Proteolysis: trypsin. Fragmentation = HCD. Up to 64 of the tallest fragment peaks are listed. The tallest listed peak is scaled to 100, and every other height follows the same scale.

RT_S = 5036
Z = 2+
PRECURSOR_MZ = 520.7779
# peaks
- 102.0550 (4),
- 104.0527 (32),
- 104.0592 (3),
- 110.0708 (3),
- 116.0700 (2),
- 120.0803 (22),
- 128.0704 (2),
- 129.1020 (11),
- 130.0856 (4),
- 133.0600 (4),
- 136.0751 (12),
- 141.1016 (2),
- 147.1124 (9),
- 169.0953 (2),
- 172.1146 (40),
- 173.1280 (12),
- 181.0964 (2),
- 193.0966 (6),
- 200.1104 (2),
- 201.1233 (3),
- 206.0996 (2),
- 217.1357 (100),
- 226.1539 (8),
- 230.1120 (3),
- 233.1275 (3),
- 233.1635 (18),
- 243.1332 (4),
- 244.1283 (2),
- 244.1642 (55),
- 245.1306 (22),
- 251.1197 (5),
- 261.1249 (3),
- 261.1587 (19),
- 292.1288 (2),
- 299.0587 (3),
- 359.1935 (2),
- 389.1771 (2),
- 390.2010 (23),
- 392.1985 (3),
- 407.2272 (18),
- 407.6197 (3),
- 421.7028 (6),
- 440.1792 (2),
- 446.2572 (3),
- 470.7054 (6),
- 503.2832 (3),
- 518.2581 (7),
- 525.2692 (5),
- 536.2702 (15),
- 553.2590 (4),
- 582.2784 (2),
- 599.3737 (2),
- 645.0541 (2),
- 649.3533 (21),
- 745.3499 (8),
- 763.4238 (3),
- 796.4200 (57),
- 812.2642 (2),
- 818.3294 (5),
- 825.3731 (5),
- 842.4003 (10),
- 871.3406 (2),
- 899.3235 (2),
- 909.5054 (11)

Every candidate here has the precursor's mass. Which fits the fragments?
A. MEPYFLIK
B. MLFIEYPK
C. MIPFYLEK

B: MLFIEYPK. The counts of b and y ions that match are 2 for A, 9 for B and 4 for C.

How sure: 99%
What each peak is:
147.1124  y1
244.1642  y2
407.2272  y3
536.2702  y4
649.3533  y5
796.4200  y6
909.5054  y7
245.1306  b2
392.1985  b3
129.1020  y1-H2O
130.0856  y1-NH3
226.1539  y2-H2O
390.2010  y3-NH3
518.2581  y4-H2O
217.1357  a2
233.1635  LF-CO internal
243.1332  IE internal
261.1587  LF internal
503.2832  LFIE internal
553.2590  FIEY internal
102.0550  Imm-E
104.0527  Imm-M
120.0803  Imm-F
136.0751  Imm-Y